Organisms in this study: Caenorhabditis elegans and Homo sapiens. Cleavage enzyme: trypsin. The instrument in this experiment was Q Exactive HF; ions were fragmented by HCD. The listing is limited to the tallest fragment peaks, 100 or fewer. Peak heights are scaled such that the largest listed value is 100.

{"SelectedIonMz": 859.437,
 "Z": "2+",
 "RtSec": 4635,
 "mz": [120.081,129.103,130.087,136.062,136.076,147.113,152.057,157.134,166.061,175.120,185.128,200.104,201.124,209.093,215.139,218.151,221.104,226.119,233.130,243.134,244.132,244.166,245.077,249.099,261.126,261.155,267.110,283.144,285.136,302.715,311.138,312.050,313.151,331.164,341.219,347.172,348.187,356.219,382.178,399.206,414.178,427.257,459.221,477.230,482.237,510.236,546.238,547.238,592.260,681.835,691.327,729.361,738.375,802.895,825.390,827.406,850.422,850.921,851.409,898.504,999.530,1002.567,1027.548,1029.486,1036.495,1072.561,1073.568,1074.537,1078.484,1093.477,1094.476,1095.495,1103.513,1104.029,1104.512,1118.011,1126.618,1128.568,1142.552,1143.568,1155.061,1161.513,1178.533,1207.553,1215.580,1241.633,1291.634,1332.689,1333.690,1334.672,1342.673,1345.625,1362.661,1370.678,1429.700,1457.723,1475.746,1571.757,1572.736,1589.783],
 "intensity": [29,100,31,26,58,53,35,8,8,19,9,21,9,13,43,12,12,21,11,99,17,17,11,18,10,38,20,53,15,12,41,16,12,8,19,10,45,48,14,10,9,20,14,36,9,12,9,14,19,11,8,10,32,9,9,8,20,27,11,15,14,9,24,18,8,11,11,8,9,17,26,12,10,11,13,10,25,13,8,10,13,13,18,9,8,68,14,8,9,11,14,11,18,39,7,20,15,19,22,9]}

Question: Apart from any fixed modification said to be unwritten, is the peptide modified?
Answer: No, none.

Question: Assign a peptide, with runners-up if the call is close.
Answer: IELAISRDEVDESNK
Confidence in the match: firm, 99%

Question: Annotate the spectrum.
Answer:
ion	m/z
y1	147.113
y2	261.155
y3	348.187
y4	477.230
y5	592.260
y6	691.327
y10	1178.533
y11	1291.634
y12	1362.661
y12^2+	681.835
y13	1475.746
y13^2+	738.375
y14^2+	802.895
b2	243.134
b3	356.219
b4	427.257
b8	898.504
b9	1027.548
b10	1126.618
b11	1241.633
b12	1370.678
b13	1457.723
b13^2+	729.361
b14	1571.757
y1-18	129.103
y1-17	130.087
y2-17	244.132
y3-17	331.164
y4-18	459.221
y10-17	1161.513
y12-17	1345.625
a2	215.139
p-18^2+	850.422
p-17^2+	850.921
int LA-28	157.134
int LA	185.128
int IS	201.124
int DE	245.077
Further peaks fit a co-eluting peptide: YFAQIGFSQQHM(ox)DK, 2+, precursor 858.40. Ions: b2 311.138, b3 382.178, b4 510.236, y4 546.238, y9 1093.477